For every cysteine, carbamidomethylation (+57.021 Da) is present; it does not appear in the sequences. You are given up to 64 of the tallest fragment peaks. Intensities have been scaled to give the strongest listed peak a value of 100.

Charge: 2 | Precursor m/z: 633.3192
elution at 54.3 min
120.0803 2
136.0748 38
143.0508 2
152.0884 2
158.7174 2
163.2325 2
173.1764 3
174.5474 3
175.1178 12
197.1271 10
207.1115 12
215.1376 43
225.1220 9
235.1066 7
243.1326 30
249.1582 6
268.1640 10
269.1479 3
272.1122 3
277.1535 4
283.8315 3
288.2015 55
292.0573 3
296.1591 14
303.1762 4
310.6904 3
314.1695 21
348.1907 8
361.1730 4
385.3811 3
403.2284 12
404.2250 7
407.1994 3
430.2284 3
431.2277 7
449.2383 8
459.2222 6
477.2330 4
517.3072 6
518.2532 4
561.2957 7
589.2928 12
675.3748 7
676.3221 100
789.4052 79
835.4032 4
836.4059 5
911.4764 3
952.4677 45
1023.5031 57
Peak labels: {"y1 +R": 175.1178, "y2 +L": 288.2015, "y3 +D": 403.2284, "y4 +D": 518.2532, "y5 +A": 589.2928, "y6 +S": 676.3221, "y7 +L": 789.4052, "y8 +Y": 952.4677, "y9 +A": 1023.5031, "b2 +EL": 243.1326, "b3 +A": 314.1695, "b4 +Y": 477.2330, "b2-18": 225.1220, "b3-18": 296.1591, "b4-18": 459.2222, "a2": 215.1376, "a4": 449.2383, "internal AY-28": 207.1115, "internal AY": 235.1066, "internal YL-28": 249.1582, "internal YL": 277.1535, "internal LAY": 348.1907, "imm(Y)": 136.0748}
Match: ELAYLSADDLR
Probability correct: 99%
Modifications: none
Chemical formula: C55H88N14O20
Theoretical neutral mass: 1264.6299 Da
Error: -4.8 ppm
Matched intensity: 84%
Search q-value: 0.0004

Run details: Protease for the digest: trypsin. Measured on Orbitrap Fusion Lumos (HCD).